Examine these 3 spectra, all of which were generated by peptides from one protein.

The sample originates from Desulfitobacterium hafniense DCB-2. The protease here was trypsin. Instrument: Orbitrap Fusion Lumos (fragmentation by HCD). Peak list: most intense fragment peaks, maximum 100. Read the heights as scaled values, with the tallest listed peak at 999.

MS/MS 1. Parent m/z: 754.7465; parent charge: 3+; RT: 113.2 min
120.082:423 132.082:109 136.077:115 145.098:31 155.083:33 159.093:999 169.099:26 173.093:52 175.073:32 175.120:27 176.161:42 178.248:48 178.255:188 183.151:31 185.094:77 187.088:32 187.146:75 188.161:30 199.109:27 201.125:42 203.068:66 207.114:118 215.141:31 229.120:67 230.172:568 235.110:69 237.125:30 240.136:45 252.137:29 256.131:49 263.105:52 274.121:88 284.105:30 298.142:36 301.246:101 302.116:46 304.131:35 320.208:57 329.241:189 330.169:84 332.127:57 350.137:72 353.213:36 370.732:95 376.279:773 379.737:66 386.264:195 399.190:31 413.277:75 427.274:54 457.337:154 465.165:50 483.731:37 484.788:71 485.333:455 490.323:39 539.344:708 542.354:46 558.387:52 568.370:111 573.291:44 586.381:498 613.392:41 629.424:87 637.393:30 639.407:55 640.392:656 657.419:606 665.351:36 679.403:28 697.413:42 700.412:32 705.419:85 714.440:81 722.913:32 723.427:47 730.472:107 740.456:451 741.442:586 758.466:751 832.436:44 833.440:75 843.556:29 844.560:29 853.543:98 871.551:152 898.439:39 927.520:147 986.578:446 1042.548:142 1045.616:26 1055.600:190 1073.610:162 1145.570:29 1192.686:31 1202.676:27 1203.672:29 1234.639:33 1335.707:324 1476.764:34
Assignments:
| m/z | ion |
|---|---|
| 376.279 | y1 +K[TMT6plex] |
| 539.344 | y2 +Y |
| 640.392 | y3 +T |
| 741.442 | y4 +T |
| 927.520 | y5 +W |
| 1042.548 | y6 +D |
| 329.241 | b1 +[TMT6plex]-V |
| 386.264 | b2 +G |
| 485.333 | b3 +V |
| 586.381 | b4 +T |
| 657.419 | b5 +A |
| 758.466 | b6 +T |
| 871.551 | b7 +I |
| 986.578 | b8 +D |
| 1073.610 | b9 +S |
| 1335.707 | b11 +FD |
| 723.427 | y4-H2O |
| 568.370 | b4-H2O |
| 639.407 | b5-H2O |
| 740.456 | b6-H2O |
| 853.543 | b7-H2O |
| 1055.600 | b9-H2O |
| 1202.676 | b10-H2O |
| 301.246 | a1 |
| 457.337 | a3 |
| 558.387 | a4 |
| 629.424 | a5 |
| 730.472 | a6 |
| 843.556 | a7 |
| 1045.616 | a9 |
| 145.098 | TA-CO internal |
| 155.083 | TA-H2O internal |
| 173.093 | TA internal |
| 175.073 | DS-CO internal |
| 187.146 | TI-CO internal |
| 201.125 | VT internal |
| 203.068 | DS internal |
| 207.114 | SF-CO internal |
| 215.141 | TI internal |
| 229.120 | ID internal |
| 235.110 | SF internal |
| 263.105 | FD internal |
| 274.121 | DW-CO internal |
| 302.116 | DW internal |
| 330.169 | TID internal |
| 332.127 | DSF-H2O internal |
| 350.137 | DSF internal |
| 465.165 | DSFD internal |
| 120.082 | immonium F |
| 136.077 | immonium Y |
| 159.093 | immonium W |
| 230.172 | intact tag |
| 844.560 | a7 M+1 |
| 1203.672 | b10-H2O M+1 |
Putative peptide: [TMT6plex]-VGVTATIDSFDWTTYK[TMT6plex]
P(correct): 99%

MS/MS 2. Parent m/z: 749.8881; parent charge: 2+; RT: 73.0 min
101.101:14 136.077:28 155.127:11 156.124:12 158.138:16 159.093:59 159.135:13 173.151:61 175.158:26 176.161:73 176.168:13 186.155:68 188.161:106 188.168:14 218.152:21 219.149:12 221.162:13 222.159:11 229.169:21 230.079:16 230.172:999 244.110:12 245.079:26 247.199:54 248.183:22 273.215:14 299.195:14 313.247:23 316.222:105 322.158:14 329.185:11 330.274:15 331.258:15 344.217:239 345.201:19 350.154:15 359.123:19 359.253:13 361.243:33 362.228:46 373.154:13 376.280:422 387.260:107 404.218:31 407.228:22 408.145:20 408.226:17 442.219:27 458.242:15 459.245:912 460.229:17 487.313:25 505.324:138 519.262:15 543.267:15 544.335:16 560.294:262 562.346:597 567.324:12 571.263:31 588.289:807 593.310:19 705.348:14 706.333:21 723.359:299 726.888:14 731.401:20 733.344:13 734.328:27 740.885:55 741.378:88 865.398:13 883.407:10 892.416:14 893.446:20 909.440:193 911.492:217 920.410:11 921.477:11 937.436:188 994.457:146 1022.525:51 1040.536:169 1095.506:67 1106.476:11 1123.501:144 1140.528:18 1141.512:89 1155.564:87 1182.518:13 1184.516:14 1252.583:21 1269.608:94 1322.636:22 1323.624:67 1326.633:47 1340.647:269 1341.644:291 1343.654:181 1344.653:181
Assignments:
| m/z | ion |
|---|---|
| 376.280 | y1 +K[TMT6plex] |
| 505.324 | y2 +E |
| 562.346 | y3 +G |
| 911.492 | y5 +YW |
| 1040.536 | y6 +E |
| 1155.564 | y7 +D |
| 344.217 | b1 +[TMT6plex]-N |
| 459.245 | b2 +D |
| 588.289 | b3 +E |
| 937.436 | b5 +YW |
| 994.457 | b6 +G |
| 1123.501 | b7 +E |
| 359.253 | y1-NH3 |
| 487.313 | y2-H2O |
| 544.335 | y3-H2O |
| 731.401 | y4-NH3 |
| 1022.525 | y6-H2O |
| 442.219 | b2-NH3 |
| 571.263 | b3-NH3 |
| 733.344 | b4-H2O |
| 734.328 | b4-NH3 |
| 920.410 | b5-NH3 |
| 1106.476 | b7-NH3 |
| 316.222 | a1 |
| 560.294 | a3 |
| 909.440 | a5 |
| 1095.506 | a7 |
| 740.885 | parent-H2O^2 |
| 741.378 | parent-NH3^2 |
| 244.110 | WG internal |
| 245.079 | DE internal |
| 322.158 | YW-CO internal |
| 350.154 | YW internal |
| 373.154 | WGE internal |
| 408.145 | DEY internal |
| 136.077 | immonium Y |
| 159.093 | immonium W |
| 230.172 | intact tag |
Putative peptide: [TMT6plex]-NDEYWGEK[TMT6plex]
P(correct): 99%

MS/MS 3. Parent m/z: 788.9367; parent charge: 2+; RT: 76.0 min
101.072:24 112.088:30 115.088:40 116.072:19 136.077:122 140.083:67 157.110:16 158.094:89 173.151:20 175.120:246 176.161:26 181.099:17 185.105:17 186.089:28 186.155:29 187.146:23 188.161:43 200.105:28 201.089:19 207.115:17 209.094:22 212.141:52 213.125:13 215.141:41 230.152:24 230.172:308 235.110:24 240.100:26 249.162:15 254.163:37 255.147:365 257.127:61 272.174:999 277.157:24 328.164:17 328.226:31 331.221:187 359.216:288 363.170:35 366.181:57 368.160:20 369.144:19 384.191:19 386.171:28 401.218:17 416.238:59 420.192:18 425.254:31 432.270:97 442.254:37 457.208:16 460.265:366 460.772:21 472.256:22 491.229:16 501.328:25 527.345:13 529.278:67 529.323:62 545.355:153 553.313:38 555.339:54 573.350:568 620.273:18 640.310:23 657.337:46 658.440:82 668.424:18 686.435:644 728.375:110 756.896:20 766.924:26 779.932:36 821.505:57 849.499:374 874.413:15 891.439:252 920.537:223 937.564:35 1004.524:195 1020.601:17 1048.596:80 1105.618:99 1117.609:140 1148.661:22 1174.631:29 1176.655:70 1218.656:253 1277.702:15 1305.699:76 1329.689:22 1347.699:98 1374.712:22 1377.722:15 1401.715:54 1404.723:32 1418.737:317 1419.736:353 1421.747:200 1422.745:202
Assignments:
| m/z | ion |
|---|---|
| 175.120 | y1 +R |
| 272.174 | y2 +P |
| 401.218 | y3 +E |
| 472.256 | y4 +A |
| 529.278 | y5 +G |
| 657.337 | y6 +Q |
| 728.375 | y7 +A |
| 891.439 | y8 +Y |
| 1004.524 | y9 +I |
| 1117.609 | y10 +L |
| 1218.656 | y11 +T |
| 359.216 | b1 +[TMT6plex]-E |
| 460.265 | b2 +T |
| 573.350 | b3 +L |
| 686.435 | b4 +I |
| 849.499 | b5 +Y |
| 920.537 | b6 +A |
| 1048.596 | b7 +Q |
| 1105.618 | b8 +G |
| 1176.655 | b9 +A |
| 1305.699 | b10 +E |
| 157.110 | y1-H2O |
| 158.094 | y1-NH3 |
| 254.163 | y2-H2O |
| 255.147 | y2-NH3 |
| 384.191 | y3-NH3 |
| 640.310 | y6-NH3 |
| 874.413 | y8-NH3 |
| 442.254 | b2-H2O |
| 555.339 | b3-H2O |
| 668.424 | b4-H2O |
| 331.221 | a1 |
| 432.270 | a2 |
| 545.355 | a3 |
| 658.440 | a4 |
| 821.505 | a5 |
| 1020.601 | a7 |
| 1148.661 | a9 |
| 1277.702 | a10 |
| 779.932 | parent-H2O^2 |
| 186.089 | QG internal |
| 187.146 | TL-CO internal |
| 200.105 | AQ internal |
| 201.089 | AE internal |
| 207.115 | YA-CO internal |
| 215.141 | TL internal |
| 235.110 | YA internal |
| 249.162 | IY-CO internal |
| 257.127 | AQG internal |
| 277.157 | IY internal |
| 328.164 | AQGA internal |
| 328.226 | TLI internal |
| 363.170 | YAQ internal |
| 386.171 | QGAE internal |
| 420.192 | YAQG internal |
| 101.072 | immonium Q |
| 112.088 | immonium R-NH3 |
| 136.077 | immonium Y |
| 230.172 | intact tag |
Putative peptide: [TMT6plex]-ETLIYAQGAEPR
P(correct): 99%

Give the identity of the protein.
4-phytase (Dhaf_0453, B8G1Z7).

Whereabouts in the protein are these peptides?
ETLIYAQGAEPR (45-56), NDEYWGEK (226-233), VGVTATIDSFDWTTYK (397-412).

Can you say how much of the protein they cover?
36 of 526 residues covered (7%).